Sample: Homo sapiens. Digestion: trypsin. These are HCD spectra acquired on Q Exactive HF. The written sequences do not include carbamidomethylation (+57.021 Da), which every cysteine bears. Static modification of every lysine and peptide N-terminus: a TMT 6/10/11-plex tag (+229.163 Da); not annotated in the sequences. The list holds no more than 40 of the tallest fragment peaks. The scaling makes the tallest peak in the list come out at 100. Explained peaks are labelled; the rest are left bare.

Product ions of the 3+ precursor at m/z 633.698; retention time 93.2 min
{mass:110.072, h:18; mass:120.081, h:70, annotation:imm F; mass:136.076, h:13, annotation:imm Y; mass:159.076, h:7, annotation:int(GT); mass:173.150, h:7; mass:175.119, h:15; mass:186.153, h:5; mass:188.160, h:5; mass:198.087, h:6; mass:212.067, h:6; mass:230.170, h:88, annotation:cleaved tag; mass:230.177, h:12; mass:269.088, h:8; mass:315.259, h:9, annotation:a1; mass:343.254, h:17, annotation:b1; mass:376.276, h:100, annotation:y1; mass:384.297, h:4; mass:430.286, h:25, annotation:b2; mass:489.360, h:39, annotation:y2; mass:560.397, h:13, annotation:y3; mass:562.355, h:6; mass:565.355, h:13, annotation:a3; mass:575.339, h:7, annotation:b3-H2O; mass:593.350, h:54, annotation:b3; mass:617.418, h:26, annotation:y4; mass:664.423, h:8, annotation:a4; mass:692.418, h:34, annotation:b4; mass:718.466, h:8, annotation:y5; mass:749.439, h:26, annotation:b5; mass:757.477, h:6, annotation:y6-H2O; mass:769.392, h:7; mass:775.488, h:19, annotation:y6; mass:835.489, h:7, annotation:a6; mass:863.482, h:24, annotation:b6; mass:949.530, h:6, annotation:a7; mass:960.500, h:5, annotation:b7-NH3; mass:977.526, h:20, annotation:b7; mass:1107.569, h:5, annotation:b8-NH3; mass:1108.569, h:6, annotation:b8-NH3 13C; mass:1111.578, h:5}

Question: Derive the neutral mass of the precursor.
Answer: Applying (m/z − 1.00728) × 3 yields 1898.072 Da.

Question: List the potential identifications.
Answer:
* LSYVGNNFGTGALK | near certain, 99%